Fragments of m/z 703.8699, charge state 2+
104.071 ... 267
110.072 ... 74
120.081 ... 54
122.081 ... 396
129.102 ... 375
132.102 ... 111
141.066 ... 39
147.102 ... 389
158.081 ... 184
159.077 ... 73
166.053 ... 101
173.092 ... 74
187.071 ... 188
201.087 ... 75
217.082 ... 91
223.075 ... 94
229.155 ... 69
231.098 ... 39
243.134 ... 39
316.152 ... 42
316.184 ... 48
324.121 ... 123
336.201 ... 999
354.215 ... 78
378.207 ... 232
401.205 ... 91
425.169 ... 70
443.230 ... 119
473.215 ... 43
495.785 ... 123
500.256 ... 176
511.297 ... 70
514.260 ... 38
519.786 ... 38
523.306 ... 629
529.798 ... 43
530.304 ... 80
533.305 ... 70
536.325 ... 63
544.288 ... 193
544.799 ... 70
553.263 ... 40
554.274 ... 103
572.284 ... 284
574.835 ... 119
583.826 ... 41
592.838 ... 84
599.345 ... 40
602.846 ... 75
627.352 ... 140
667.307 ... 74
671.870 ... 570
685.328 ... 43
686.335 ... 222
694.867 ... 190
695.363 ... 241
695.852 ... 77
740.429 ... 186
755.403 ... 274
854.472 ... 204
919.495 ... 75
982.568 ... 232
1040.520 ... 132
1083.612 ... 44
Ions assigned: 166.053 (y1 +M[Oxidation]), 223.075 (y2 +G), 324.121 (y3 +T), 425.169 (y4 +T), 553.263 (y5 +K), 667.307 (y6 +N), 514.260 (b4), 627.352 (b5 +I), 740.429 (b6 +L), 854.472 (b7 +N), 982.568 (b8 +K), 1083.612 (b9 +T), 592.838 (b10²⁺ +T), 159.077 (y2-CH4SO), 533.305 (b9-H2O²⁺), 583.826 (b10-H2O²⁺), 671.870 (precursor-CH4SO²⁺), 694.867 (precursor-H2O²⁺), 695.363 (precursor-NH3²⁺)
Shortlist:
* REVEILNKTTGM[Oxidation], 0.99
Mods: oxidation on M12; Monoisotopic mass: 1405.7235 Da; Mass error: +1.2 ppm; Matched intensity: 27%; Bonds covered: 8 of 11; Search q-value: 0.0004; Protein match: Rap guanine nucleotide exchange factor 1 (RAPGEF1, Q13905); Protein's organism: Homo sapiens; Residues the ladder does not order: R1-E4

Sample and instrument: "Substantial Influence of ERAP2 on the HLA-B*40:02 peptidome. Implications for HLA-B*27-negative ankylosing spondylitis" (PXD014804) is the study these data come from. This sample is of Homo sapiens origin. The analysis was done without digesting the sample with a protease. Fragmentation: HCD; instrument: Q Exactive.